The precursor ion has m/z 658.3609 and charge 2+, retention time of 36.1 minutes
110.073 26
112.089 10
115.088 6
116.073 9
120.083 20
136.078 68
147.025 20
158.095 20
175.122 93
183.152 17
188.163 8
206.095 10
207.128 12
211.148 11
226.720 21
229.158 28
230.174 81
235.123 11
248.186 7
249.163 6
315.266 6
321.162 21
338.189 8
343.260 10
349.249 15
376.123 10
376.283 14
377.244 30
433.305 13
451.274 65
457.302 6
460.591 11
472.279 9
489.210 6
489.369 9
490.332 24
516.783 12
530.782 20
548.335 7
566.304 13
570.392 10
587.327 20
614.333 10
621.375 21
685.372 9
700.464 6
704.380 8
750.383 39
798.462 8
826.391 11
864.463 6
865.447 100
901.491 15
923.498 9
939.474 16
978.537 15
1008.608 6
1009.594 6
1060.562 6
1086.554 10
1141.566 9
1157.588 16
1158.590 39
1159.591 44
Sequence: (tmt)-FLMEDLYR
Probability: 99%
Formula: C58[13C]4H95N12[15N]O16S
Intensity explained: 53%
Cleavages seen: 7 of 7
Ion assignments: [(112.089, "immonium R-NH3"), (120.083, "immonium F"), (136.078, "immonium Y"), (158.095, "y1-NH3"), (175.122, "y1"), (230.174, "tag ion"), (321.162, "y2-NH3"), (338.189, "y2"), (349.249, "a1"), (376.123, "int. MED"), (377.244, "b1"), (451.274, "y3"), (489.210, "int. LMED"), (490.332, "b2"), (566.304, "y4"), (621.375, "b3"), (826.391, "y6"), (865.447, "b5"), (939.474, "y7"), (978.537, "b6")]

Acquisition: Organism: Arabidopsis thaliana. Whole 9-day-old seedlings treated 12 h with 5 µg/mL tunicamycin or untreated; urea lysis, TCA precipitation, trypsin digestion, TMT labelling, high-pH reverse-phase fractionation, nanoLC-MS/MS on Q Exactive Plus. Conditions of this sample: material: whole seedlings. enzyme=trypsin. Fragmentation type: HCD.